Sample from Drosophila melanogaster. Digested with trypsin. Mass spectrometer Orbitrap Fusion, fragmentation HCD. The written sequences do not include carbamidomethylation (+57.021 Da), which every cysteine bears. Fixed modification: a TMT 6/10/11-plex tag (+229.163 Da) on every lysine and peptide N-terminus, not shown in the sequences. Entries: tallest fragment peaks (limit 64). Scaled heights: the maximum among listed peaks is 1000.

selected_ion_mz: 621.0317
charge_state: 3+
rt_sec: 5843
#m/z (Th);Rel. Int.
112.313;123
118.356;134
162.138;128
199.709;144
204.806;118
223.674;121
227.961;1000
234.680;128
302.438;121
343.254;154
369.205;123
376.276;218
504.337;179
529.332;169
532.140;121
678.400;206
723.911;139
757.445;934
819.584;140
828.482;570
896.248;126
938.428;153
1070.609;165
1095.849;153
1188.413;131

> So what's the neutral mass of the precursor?
Computed: 1860.073 Da. Method: (m/z − 1.00728) × 3.

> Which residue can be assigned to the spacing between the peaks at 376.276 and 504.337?
The match is glutamine (Q): gap 128.061, residue mass 128.059.

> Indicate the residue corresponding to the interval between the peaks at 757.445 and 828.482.
They sit 71.037 apart, and that matches alanine (A) (residue mass 71.037).

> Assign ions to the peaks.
{"757.45": "b4", "828.48": "b5", "376.28": "y1", "678.40": "y4", "504.34": "y2", "529.33": "b2", "1070.61": "b7", "343.25": "b1"}

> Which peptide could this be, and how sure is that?
LWLDAIELSSQK
How sure: 99%

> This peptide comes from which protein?
Protein THEM6 (CG4666, Q9W440), residues 177 to 188.